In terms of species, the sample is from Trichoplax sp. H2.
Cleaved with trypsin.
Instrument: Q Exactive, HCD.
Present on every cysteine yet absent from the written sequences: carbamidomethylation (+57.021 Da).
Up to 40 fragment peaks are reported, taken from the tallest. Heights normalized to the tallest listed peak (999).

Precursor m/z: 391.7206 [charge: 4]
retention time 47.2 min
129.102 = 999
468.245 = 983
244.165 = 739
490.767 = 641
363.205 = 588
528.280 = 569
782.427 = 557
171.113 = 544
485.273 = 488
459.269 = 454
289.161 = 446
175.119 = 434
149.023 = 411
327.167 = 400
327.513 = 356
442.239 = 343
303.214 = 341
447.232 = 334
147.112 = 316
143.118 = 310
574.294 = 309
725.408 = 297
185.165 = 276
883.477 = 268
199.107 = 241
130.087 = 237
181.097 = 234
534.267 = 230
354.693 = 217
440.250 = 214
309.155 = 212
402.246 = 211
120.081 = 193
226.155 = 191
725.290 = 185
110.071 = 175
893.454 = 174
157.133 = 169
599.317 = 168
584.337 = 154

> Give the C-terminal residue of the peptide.
K, lysine.

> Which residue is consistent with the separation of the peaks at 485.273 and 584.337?
The two peaks differ by 99.064; this matches valine (V), residue mass 99.068.

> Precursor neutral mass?
The m/z less the proton mass (1.00728), all multiplied by 4, is 1562.853 Da.

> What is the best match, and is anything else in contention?
KIENVPTGPNNRPK (prob. 99%)

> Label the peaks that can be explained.
129.102: y1-H2O, 468.245: b4-NH3, 244.165: y2, 490.767: y9²⁺, 363.205: y6²⁺, 782.427: parent²⁺, 171.113: int PT-CO, 485.273: b4, 327.513: y9³⁺, 442.239: y8²⁺, 147.112: y1, 574.294: b11-NH3²⁺, 725.408: y6, 883.477: y8, 199.107: int PT, 130.087: y1-NH3, 181.097: int PT-H2O, 354.693: y6-NH3²⁺, 226.155: y2-H2O, 584.337: b5

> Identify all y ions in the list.
y1, y2, y6, y8 and y9.

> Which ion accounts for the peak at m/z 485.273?
That peak, m/z 485.273, is b4: the first 4 residues (KIEN), charge 1+.

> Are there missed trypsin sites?
1, C-terminal to K1.